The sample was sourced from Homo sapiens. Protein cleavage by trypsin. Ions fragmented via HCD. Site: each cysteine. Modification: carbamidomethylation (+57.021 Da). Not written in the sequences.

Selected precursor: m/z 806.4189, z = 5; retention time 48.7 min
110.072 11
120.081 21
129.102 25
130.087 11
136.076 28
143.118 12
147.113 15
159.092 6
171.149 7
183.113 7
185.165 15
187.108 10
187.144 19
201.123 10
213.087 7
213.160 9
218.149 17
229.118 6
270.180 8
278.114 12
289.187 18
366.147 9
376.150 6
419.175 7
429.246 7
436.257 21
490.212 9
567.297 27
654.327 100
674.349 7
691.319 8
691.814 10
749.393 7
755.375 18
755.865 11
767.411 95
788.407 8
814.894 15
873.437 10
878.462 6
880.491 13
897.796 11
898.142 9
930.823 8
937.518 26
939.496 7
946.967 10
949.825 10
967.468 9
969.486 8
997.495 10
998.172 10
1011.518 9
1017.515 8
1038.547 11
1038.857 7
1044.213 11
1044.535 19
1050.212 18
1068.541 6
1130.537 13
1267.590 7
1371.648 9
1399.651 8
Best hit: TLTYRNSMYHNKHVFKDKVVLDVGSGTGILSMFAAK
Conf.: very high
Competing matches: none
PTMs: none
Formula: C181H287N49O51S2
Calculated mass: 4027.0812 Da
Precursor mass error: -5.7 ppm
Share of listed intensity explained: 70%
Bond coverage: 20 of 35
Order not shown by the fragments: T1-N6, S7-M8, H13-V14, K18-V19, V20-T27
Peaks accounted for:
654.327  y6
767.411  y7
136.076  imm(Y)
567.297  y5
937.518  y9
129.102  y1-H2O
120.081  imm(F)
436.257  y4
187.144  a2
289.187  y3
755.375  b12^2
1050.212  b28^3
218.149  y2
147.113  y1
185.165  int. VL-CO
814.894  b13-H2O^2
880.491  y8
1130.537  b9
110.072  imm(H)
130.087  y1-NH3
201.123  y2-NH3
873.437  b14^2
691.814  b11^2 13C
946.967  b15^2
366.147  int. SMF
213.160  int. VL
967.468  b8
691.319  b11^2
788.407  b19^3
674.349  b16^3
749.393  b6
1267.590  b10
229.118  int. LD
1068.541  b17^2